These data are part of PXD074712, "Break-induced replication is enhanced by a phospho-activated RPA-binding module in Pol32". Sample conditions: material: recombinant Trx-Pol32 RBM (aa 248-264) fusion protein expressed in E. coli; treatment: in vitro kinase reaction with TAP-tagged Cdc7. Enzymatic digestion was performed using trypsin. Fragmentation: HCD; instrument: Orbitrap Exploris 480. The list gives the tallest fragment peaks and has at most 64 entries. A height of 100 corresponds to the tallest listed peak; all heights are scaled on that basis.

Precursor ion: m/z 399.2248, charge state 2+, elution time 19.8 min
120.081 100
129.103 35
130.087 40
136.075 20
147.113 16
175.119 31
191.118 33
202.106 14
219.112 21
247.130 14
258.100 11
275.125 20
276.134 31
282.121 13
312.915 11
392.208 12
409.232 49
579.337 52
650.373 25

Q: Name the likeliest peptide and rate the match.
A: FAGIPHR
Match confidence: 98%

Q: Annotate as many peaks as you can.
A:
y1 +R	175.12
y3 +PH	409.23
y5 +GI	579.34
y6 +A	650.37
b2 +FA	219.11
b3 +G	276.13
y3-NH3	392.21
a2	191.12
Imm-F	120.08

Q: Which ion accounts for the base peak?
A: It is Imm-F at m/z 120.081: the immonium ion of phenylalanine.

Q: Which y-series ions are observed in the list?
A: y1, y3, y5 and y6.

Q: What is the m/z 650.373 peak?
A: The m/z 650.373 peak is y6, meaning the last 6 residues (AGIPHR), charge 1+.

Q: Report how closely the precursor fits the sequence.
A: The deviation from the calculated m/z of 399.2245 is +0.8 ppm.